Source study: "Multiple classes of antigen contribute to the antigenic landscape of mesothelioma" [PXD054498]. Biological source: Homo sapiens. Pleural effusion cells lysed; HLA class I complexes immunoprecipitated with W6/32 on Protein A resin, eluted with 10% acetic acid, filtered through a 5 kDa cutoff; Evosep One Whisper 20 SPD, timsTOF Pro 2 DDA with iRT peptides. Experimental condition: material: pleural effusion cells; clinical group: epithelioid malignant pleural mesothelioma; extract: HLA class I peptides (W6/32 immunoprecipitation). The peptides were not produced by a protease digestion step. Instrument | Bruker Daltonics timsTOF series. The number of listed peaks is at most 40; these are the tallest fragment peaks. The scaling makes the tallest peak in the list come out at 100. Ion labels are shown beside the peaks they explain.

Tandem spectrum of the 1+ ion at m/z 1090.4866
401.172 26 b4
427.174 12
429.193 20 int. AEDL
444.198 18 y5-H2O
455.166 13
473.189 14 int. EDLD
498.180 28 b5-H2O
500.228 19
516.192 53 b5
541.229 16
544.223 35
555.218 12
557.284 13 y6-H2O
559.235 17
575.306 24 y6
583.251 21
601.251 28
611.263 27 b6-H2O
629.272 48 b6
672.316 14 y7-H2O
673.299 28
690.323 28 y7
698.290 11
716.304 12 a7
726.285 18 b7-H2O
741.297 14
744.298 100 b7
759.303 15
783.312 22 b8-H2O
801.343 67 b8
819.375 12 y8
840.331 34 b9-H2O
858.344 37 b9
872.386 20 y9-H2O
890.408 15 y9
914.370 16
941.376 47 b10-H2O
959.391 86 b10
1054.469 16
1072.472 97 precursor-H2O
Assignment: AEAEDLDGGTL
Estimated probability: 99%
Chemical formula: C44H71N11O21
Calculated mass: 1089.4826 Da
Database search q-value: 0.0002
From protein: Exocyst complex component 1 (EXOC1, Q9NV70)
Neutral mass: 1089.479 Da